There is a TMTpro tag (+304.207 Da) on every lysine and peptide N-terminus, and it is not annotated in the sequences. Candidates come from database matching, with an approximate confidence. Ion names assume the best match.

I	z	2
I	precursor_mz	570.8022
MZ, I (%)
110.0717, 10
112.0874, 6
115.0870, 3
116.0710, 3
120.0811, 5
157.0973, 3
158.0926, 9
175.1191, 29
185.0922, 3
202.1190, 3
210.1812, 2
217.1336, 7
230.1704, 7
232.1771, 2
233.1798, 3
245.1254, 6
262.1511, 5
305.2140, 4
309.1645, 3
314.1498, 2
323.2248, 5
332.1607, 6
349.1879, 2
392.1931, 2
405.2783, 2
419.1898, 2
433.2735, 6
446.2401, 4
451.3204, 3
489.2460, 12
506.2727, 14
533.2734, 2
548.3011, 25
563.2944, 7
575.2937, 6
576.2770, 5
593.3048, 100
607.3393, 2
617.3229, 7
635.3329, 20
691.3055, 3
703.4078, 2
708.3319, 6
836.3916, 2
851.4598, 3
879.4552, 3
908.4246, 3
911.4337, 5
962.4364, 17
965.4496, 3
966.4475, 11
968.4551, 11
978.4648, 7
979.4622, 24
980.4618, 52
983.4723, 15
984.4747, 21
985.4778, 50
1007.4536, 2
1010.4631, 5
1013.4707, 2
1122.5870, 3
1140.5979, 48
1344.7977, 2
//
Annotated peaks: 175.1191 y1 +R | 262.1511 y2 +S | 506.2727 y4 +PF | 593.3048 y5 +S | 708.3319 y6 +D | 433.2735 b1 +Q | 548.3011 b2 +D | 635.3329 b3 +S | 879.4552 b5 +PF | 158.0926 y1-NH3 | 245.1254 y2-NH3 | 392.1931 y3-NH3 | 489.2460 y4-NH3 | 575.2937 y5-H2O | 576.2770 y5-NH3 | 691.3055 y6-NH3 | 617.3229 b3-H2O | 405.2783 a1 | 607.3393 a3 | 851.4598 a5 | 1140.5979 precursor | 157.0973 SP-CO internal | 185.0922 SP internal | 314.1498 SPF-H2O internal | 332.1607 SPF internal | 419.1898 SPFS internal | 112.0874 immonium R-NH3 | 120.0811 immonium F | 305.2140 intact tag
Best match: QDSPFSR, firm, 98%
Monoisotopic mass: 1139.5896 Da
Explained intensity: 53%
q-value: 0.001
From protein: A-kinase anchor protein 1, mitochondrial (AKAP1, Q92667)
Position in protein: 167-173
Species: Homo sapiens
Measured neutral mass: 1139.590 Da
Order taken from the database: P4-F5

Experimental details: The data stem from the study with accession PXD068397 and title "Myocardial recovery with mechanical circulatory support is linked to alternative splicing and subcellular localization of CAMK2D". Material from Homo sapiens was analysed. Digestion was done with trypsin. Instrument used: Q Exactive HF-X. Note that fragments of known charge are reported as if singly charged.